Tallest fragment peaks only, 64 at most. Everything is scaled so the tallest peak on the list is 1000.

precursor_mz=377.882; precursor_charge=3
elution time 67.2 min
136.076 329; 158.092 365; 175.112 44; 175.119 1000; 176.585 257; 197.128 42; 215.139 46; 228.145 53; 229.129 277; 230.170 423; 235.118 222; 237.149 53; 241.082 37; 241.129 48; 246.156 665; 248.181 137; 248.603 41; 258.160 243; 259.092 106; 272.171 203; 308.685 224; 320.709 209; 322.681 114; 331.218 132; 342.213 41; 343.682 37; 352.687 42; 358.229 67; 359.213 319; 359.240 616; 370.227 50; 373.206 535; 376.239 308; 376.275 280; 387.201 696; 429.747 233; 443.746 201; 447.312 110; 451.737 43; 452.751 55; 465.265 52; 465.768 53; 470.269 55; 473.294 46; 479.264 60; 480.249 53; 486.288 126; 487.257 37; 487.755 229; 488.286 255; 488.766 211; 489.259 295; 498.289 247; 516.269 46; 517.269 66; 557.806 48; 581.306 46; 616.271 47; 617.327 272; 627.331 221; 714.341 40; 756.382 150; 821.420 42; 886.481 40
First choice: [TMT6plex]-EREEIAR
Confidence: 0.99
Mods: a TMT 6/10/11-plex tag on the N-terminus
Molecular formula: C44[13C]4H83N14[15N]O16
Labelled peaks:
158.092: y1-NH3+
175.119: y1+
228.145: y2-H2O+
229.129: y2-NH3+
230.170: tag ion
241.082: EE-H2O internal
246.156: y2+
258.160: b2++
259.092: EE internal
322.681: b3++
331.218: a1+
342.213: y3-NH3+
359.213: b1+
359.240: y3+
387.201: b4++
443.746: b5++
470.269: y4-H2O+
479.264: b6++
488.286: y4+
498.289: b2-NH3+
617.327: y5+
627.331: b3-NH3+
886.481: b5+

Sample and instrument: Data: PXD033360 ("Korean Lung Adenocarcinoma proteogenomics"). organism=Homo sapiens. Experimental condition: material: lung tissue; clinical group: never-smoker lung adenocarcinoma without EGFR or ALK alteration; extract: tryptic peptides, high-pH reversed-phase fraction, global proteome; fraction: 21. The peptides result from digestion with trypsin. Tandem mass spectra were obtained on Q Exactive by means of HCD fragmentation.